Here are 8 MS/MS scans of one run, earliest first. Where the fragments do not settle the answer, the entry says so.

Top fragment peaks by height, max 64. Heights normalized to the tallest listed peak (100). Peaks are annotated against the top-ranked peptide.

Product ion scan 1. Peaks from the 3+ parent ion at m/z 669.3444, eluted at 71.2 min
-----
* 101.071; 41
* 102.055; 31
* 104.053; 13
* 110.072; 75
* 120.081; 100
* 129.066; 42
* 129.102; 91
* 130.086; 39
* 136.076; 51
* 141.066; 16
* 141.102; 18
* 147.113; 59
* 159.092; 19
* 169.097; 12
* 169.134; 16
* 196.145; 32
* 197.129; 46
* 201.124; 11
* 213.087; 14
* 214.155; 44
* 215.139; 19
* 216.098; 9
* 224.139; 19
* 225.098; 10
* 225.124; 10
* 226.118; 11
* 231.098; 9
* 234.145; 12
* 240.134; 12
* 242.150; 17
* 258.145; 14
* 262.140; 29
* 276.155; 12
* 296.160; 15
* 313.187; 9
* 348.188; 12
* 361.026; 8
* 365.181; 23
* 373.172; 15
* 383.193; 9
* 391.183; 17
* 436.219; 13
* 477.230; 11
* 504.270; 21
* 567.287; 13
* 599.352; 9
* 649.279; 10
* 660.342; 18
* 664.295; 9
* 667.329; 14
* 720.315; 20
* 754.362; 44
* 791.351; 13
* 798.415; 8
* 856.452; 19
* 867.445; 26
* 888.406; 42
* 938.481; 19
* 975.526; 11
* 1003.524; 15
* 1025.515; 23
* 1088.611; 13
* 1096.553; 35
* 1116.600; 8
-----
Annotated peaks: y1 +K 147.113, y2 +S 234.145, y3 +N 348.188, y4 +E 477.230, y6 +GD 649.279, y7 +A 720.315, y8 +A 791.351, y9 +P 888.406, y17^2+ 938.481, b2 +GA 129.066, b8 856.452, b9 +F 1003.524, b10 +L 1116.600, y1-H2O 129.102, y1-NH3 130.086, a2 101.071, a9 975.526, a10 1088.611, int(PAA) 240.134, E immonium 102.055, F immonium 120.081
First choice: GAETELVRFLPAAGDENSK with an M+2 precursor (0.99)
PTMs: none
Explained intensity: 42%
Cleavages seen: 11 of 18
Species: Mus musculus

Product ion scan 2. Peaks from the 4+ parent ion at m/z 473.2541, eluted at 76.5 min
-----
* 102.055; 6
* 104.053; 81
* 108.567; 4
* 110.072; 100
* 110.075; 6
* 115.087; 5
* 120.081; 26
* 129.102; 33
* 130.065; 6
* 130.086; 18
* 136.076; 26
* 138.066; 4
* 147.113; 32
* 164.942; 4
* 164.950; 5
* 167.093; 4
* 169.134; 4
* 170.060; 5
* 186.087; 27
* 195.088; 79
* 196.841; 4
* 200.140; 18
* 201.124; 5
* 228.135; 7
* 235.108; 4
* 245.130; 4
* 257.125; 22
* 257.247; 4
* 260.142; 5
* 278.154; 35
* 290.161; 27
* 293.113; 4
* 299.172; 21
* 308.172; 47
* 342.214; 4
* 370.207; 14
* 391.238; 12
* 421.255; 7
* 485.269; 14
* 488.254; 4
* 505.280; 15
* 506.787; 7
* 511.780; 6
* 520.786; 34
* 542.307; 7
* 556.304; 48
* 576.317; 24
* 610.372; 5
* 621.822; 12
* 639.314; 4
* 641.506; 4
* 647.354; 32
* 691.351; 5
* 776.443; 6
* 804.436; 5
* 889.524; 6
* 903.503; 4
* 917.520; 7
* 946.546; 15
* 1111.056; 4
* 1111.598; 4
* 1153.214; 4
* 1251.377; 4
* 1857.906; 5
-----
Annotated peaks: y1 +K 147.113, y2 +M 278.154, y3 +L 391.238, y4 +N 505.280, y5 +A 576.317, y6 +A 647.354, b2 +HG 195.088, b3 +I 308.172, b4 +I 421.255, b9^2+ 485.269, b10^2+ +A 520.786, b11 +A 1111.598, b11^2+ 556.304, b12^2+ +M 621.822, y1-H2O 129.102, y1-NH3 130.086, y2-H2O 260.142, y4-NH3 488.254, b3-H2O 290.161, b10-H2O^2+ 511.780, a2 167.093, int(AN) 186.087, int(NL-CO) 200.140, int(NL) 228.135, int(LM) 245.130, int(AAN) 257.125, int(ANL) 299.172, int(AANL) 370.207, M immonium 104.053, H immonium 110.072, F immonium 120.081
First choice: HGIIGFTRSAAMAANLMK with an M+1 precursor (0.99)
PTMs: none
Explained intensity: 81%
Cleavages seen: 12 of 17
Species: Mus musculus

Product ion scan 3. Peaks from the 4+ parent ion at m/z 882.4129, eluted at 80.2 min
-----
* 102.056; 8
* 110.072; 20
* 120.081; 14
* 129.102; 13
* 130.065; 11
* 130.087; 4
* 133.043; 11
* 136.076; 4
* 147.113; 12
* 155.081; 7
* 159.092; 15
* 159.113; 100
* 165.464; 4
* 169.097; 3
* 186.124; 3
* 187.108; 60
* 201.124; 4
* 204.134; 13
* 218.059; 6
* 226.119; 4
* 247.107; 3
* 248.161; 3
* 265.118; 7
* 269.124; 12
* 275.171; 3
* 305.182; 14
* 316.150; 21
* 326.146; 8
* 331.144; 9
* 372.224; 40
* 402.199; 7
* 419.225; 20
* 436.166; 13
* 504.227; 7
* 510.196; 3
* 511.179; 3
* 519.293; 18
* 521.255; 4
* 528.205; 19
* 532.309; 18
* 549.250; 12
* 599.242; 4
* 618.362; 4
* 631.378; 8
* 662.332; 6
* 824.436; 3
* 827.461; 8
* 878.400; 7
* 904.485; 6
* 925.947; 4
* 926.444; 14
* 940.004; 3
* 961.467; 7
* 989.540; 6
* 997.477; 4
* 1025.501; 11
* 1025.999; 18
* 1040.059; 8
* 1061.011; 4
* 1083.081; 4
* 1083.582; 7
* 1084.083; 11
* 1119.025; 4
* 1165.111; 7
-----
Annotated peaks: y1 +K 147.113, y2 +T 248.161, y3 +G 305.182, y4 +N 419.225, y5 +L 532.309, y6 +V 631.378, y8 +SW 904.485, y14^3+ 521.255, y17^2+ +STT 925.947, y18^2+ +A 961.467, y20^2+ +GA 1025.501, y21^2+ +A 1061.011, b3 +IGC[Carbamidomethyl] 331.144, b5 +FA 549.250, b6 +L 662.332, b8 +SE 878.400, y1-H2O 129.102, y1-NH3 130.087, y4-NH3 402.199, int(PGN) 269.124, int(PGNG) 326.146, int(GC[Carbamidomethyl]FA) 436.166, int(PGNGSD) 528.205, E immonium 102.056, F immonium 120.081, C(cam) immonium 133.043, W immonium 159.092, y17^2+ 13C 926.444, y20^2+ 13C 1025.999
First choice: IGC[Carbamidomethyl]FALSEPGNGSDAGAASTTAREEGDSWVLNGTK with an M+1 precursor (0.85)
PTMs: carbamidomethylation on C3
Explained intensity: 42%
Cleavages seen: 16 of 34
Species: Mus musculus

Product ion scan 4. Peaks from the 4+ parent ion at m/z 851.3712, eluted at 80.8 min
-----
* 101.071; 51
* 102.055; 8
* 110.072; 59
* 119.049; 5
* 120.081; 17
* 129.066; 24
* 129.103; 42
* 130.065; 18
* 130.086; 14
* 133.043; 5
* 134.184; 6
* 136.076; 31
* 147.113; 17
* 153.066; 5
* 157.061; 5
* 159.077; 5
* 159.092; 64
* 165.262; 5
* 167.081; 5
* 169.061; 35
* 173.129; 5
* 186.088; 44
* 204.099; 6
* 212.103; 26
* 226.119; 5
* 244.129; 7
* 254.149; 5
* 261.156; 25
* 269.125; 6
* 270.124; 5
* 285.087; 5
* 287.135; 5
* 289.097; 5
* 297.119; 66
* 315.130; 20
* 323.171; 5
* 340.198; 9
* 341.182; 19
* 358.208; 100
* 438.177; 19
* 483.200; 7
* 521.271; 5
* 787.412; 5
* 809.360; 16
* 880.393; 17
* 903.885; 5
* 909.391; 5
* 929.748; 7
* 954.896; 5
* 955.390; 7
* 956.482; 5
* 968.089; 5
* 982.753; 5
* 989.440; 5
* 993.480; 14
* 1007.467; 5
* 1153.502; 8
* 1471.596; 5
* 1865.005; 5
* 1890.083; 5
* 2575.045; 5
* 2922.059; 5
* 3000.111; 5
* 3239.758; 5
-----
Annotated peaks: y1 +K 147.113, y2 +N 261.156, y3 +P 358.208, y4 +Y 521.271, y6 +C[Carbamidomethyl]Q 809.360, y7 +A 880.393, y8 +I 993.480, y9 +C[Carbamidomethyl] 1153.502, b3 +EGQ 315.130, y1-H2O 129.103, y1-NH3 130.086, y2-NH3 244.129, y3-H2O 340.198, y3-NH3 341.182, b2-H2O 169.061, b3-H2O 297.119, b4-H2O 483.200, a1 102.055, a2 159.077, a3 287.135, int(GQ) 186.088, int(PN) 212.103, int(C[Carbamidomethyl]Q) 289.097, Q immonium 101.071, H immonium 110.072, F immonium 120.081, C(cam) immonium 133.043, Y immonium 136.076, W immonium 159.092
First choice: EGQWDC[Carbamidomethyl]SLC[Carbamidomethyl]FVRNEASATHC[Carbamidomethyl]IAC[Carbamidomethyl]QYPNK with an M+1 precursor (0.90)
PTMs: carbamidomethylation on C6, carbamidomethylation on C9, carbamidomethylation on C20 and carbamidomethylation on C23
Explained intensity: 77%
Cleavages seen: 9 of 27
Species: Mus musculus

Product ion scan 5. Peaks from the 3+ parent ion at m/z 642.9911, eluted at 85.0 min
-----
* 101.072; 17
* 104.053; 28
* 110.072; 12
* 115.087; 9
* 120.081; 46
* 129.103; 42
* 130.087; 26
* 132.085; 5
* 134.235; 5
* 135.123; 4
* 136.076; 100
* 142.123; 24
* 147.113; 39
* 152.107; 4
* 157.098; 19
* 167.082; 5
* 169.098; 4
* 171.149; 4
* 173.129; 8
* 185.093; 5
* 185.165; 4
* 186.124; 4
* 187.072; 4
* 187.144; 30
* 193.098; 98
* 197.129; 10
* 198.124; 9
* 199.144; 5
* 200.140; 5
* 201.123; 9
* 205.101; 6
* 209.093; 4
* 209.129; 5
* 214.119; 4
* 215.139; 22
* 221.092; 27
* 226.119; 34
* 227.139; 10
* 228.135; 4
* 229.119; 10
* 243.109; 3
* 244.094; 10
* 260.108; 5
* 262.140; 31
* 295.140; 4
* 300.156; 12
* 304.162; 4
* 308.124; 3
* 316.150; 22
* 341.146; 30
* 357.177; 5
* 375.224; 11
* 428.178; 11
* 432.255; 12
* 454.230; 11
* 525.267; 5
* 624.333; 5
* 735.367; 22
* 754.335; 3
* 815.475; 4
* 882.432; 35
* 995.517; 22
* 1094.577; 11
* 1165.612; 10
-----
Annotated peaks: y1 +K 147.113, y3 +RE 432.255, y6 +STD 735.367, y7 +F 882.432, y8 +L 995.517, y9 +V 1094.577, y10 +A 1165.612, b2 +GY 221.092, b3 +S 308.124, y1-H2O 129.103, y1-NH3 130.087, a2 193.098, int(SP-CO) 157.098, int(SP-H2O) 167.082, int(SP) 185.093, int(PQ-CO) 198.124, int(DI-CO) 201.123, int(PQ) 226.119, int(DI) 229.119, int(QD) 244.094, int(DIA) 300.156, int(PQD) 341.146, int(QDI) 357.177, int(SPQD) 428.178, int(PQDI) 454.230, int(PQDIA) 525.267, int(PQDIAV) 624.333, Q immonium 101.072, F immonium 120.081, Y immonium 136.076
First choice: GYSPQDIAVLFSTDREK with an M+1 precursor (0.98)
PTMs: none
Explained intensity: 69%
Cleavages seen: 9 of 16

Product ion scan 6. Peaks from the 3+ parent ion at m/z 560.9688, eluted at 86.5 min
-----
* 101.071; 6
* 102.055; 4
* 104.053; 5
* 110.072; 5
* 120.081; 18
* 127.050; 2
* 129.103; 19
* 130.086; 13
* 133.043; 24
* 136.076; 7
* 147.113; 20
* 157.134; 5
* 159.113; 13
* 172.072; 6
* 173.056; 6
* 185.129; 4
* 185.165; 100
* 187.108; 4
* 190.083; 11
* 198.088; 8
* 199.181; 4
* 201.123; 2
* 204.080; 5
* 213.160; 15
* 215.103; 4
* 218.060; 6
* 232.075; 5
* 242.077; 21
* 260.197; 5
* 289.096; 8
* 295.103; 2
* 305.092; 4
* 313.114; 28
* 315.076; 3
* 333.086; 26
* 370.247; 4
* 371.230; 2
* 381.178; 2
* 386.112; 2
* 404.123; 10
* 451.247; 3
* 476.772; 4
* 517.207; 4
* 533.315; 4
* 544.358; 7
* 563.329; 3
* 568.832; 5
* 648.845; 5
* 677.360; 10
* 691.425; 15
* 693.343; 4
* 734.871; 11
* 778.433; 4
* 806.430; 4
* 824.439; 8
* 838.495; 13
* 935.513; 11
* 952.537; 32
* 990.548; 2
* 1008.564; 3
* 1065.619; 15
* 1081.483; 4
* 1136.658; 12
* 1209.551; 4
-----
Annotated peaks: y1 +K 147.113, y2 +I 260.197, y4 +RQ 544.358, y5 +F 691.425, y6 +F 838.495, y7 +N 952.537, y7^2+ 476.772, y8 +L 1065.619, y8^2+ 533.315, y9 +A 1136.658, y9^2+ 568.832, y10^2+ +C[Carbamidomethyl] 648.845, y11^2+ +G 677.360, y12^2+ +N[Deamidated] 734.871, b2 +LV 213.160, y1-H2O 129.103, y1-NH3 130.086, y3-H2O 370.247, y3-NH3 371.230, y7-NH3 935.513, a2 185.165, int(AL-CO) 157.134, int(N[Deamidated]G) 173.056, int(AL) 185.129, int(VN[Deamidated]-CO) 187.108, int(C[Carbamidomethyl]A-CO) 204.080, int(VN[Deamidated]) 215.103, int(GC[Carbamidomethyl]) 218.060, int(C[Carbamidomethyl]A) 232.075, int(GC[Carbamidomethyl]A) 289.096, int(N[Deamidated]GC[Carbamidomethyl]) 333.086, int(N[Deamidated]GC[Carbamidomethyl]A) 404.123, int(FFR) 451.247, Q immonium 101.071, F immonium 120.081, C(cam) immonium 133.043
First choice: LVN[Deamidated]GC[Carbamidomethyl]ALNFFRQIK (0.99)
PTMs: deamidation on N3 and carbamidomethylation on C5
Explained intensity: 73%
Cleavages seen: 11 of 13
Species: Mus musculus

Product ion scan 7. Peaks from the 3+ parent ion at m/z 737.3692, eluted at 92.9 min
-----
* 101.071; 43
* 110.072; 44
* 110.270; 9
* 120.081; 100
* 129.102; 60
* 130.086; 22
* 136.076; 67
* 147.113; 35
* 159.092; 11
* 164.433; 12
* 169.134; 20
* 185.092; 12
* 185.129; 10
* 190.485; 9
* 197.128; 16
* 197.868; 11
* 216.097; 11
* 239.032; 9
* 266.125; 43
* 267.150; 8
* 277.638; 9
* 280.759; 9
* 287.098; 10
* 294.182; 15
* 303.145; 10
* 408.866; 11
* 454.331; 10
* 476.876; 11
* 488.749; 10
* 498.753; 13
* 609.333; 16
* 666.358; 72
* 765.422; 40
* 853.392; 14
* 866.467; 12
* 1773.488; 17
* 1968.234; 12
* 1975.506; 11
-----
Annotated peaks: y5 609.333, y6 +G 666.358, y7 +V 765.422, y8 +T 866.467, b3 +AGH 266.125, b8 853.392, a2 101.071, int(NT) 216.097, H immonium 110.072, F immonium 120.081, Y immonium 136.076
First choice: AGHFPNTQLFDNTVGAYRSL with an M+2 precursor (0.90)
PTMs: none
Explained intensity: 54%
Cleavages seen: 6 of 19
Species: Mus musculus

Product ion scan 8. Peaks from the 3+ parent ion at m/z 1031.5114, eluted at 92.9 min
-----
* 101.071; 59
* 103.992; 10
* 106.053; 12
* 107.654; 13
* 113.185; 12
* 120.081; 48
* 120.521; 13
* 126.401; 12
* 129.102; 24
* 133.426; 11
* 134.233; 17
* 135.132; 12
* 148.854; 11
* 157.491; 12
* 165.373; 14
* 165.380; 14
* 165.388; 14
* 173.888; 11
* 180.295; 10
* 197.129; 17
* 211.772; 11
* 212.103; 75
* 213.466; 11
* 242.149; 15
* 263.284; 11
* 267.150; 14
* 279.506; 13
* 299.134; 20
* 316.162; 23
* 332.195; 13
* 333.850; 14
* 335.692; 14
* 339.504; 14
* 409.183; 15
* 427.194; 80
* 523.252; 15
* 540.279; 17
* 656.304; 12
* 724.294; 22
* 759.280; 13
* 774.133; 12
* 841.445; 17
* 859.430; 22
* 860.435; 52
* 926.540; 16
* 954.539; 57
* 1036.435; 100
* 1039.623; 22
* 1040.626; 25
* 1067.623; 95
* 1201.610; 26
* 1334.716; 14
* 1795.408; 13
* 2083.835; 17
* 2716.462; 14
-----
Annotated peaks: y6 724.294, y9 +PSQ 1036.435, b8 954.539, b9 +L 1067.623, y1-H2O 129.102, a8 926.540, a9 1039.623, int(PNS) 299.134, int(PNSQ) 427.194, int(PNSQL) 540.279, Q immonium 101.071, F immonium 120.081, a9 13C 1040.626
First choice: NISRLEQILPNSQLVFSDPSQC[Carbamidomethyl]DSNTK with an M+2 precursor (0.55)

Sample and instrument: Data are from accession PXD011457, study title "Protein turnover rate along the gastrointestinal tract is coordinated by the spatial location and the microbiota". The sample analysed here came from Mus musculus. The study measures protein turnover and expression of intestinal epithelial cell proteins in mice by in vivo stable isotope labelling over time. Five intestinal segments are compared, and germ-free mice are compared with conventionally raised mice. Epithelial cells were lysed in boiling SDS buffer, digested with LysC by FASP and fractionated by SAX into pH fractions. Mucus samples were prepared by FASP with guanidinium chloride. Analysis was by nanoLC-MS/MS on a Q Exactive. Which fragmentation method? HCD.